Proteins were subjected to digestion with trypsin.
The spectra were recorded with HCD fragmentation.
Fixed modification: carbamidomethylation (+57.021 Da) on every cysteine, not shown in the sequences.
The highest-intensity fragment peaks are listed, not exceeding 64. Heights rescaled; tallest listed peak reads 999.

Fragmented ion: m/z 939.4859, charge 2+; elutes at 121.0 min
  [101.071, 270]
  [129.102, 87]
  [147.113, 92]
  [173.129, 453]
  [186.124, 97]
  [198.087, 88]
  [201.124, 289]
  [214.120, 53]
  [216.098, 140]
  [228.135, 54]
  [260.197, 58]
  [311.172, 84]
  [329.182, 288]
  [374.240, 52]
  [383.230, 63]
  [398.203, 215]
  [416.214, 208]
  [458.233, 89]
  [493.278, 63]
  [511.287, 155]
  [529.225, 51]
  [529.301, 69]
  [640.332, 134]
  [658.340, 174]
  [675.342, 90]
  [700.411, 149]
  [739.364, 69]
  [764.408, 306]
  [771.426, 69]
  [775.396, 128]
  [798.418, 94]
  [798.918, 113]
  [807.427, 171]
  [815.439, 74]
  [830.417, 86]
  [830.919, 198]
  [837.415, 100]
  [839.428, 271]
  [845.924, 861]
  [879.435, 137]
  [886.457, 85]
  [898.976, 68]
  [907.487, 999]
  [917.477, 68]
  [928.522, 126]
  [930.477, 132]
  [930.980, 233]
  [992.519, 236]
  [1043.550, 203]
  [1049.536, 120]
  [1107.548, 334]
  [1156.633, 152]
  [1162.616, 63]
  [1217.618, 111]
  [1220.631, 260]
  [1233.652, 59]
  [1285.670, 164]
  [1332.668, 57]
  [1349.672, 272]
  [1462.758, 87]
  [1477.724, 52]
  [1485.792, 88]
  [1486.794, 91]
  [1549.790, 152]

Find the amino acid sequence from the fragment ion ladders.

Precursor record: m/z 939.4859 | charge 2+ | neutral mass 1876.957 Da.

The y series is read from the C-terminus and starts from water plus a proton (19.018):
y1 147.113: +128.095 = K
y2 260.197: +113.084 = L/I
y3 374.240: +114.043 = N
y(n) 764.408: +390.168 = a stretch of undetermined residues
y(n) 879.435: +115.027 = D
y(n) 992.519: +113.084 = L/I
y(n) 1107.548: +115.029 = D
y(n) 1220.631: +113.083 = L/I
y(n) 1349.672: +129.041 = E
y(n) 1462.758: +113.086 = L/I
y(n) 1549.790: +87.032 = S
How far from the last y ion to MH+? 328.17 = a stretch of undetermined residues

b fragments, read from the N-terminus, starting with one proton (1.007):
b2 201.124: +200.117 = a gap (could be L/I + S, or T + V, in either order)
b3 329.182: +128.058 = Q
b4 416.214: +87.032 = S
b5 529.301: +113.087 = L/I
b6 658.340: +129.039 = E
b7 771.426: +113.086 = L/I
b8 886.457: +115.031 = D

What the steps support is [200.117]QSLELDLD[390.168]NLK; they leave the rest open. Mass does not tell L from I, so L stands for either.

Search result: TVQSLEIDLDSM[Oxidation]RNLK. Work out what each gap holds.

- TV: calculated 200.116, observed 200.117
- SM[Oxidation]R: calculated 390.169, observed 390.168
Its calculated mass is 1876.956 Da, and the precursor gives 1876.957.

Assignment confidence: very high
Annotated peaks:
| m/z | ion |
|---|---|
| 907.49 | precursor-CH4SO++ |
| 173.13 | a2 |
| 1107.55 | y9 |
| 764.41 | y6 |
| 201.12 | b2 |
| 329.18 | b3 |
| 1349.67 | y11 |
| 839.43 | y14++ |
| 101.07 | imm. Q |
| 1220.63 | y10 |
| 992.52 | y8 |
| 930.98 | precursor-NH3++ |
| 398.20 | b4-H2O |
| 416.21 | b4 |
| 1043.55 | y9-CH4SO |
| 830.92 | y14-NH3++ |
| 658.34 | b6 |
| 807.43 | y14-CH4SO++ |
| 1285.67 | y11-CH4SO |
| 511.29 | b5-H2O |
| 1156.63 | y10-CH4SO |
| 1549.79 | y13 |
| 700.41 | y6-CH4SO |
| 216.10 | int. QS |
| 879.44 | y7 |
| 640.33 | b6-H2O |
| 930.48 | precursor-H2O++ |
| 775.40 | y13++ |
| 928.52 | y8-CH4SO |
| 147.11 | y1 |
| 1486.79 | y13-CH4SO isotope |
| 675.34 | y11++ |
| 198.09 | int. QS-H2O |
| 1485.79 | y13-CH4SO |
| 129.10 | y1-H2O |
| 1462.76 | y12 |
| 830.42 | y14-H2O++ |
| 886.46 | b8 |
| 311.17 | b3-H2O |
| 815.44 | y7-CH4SO |
| 529.30 | b5 |
| 771.43 | b7 |
| 260.20 | y2 |
| 228.14 | int. VQ |
| 374.24 | y3 |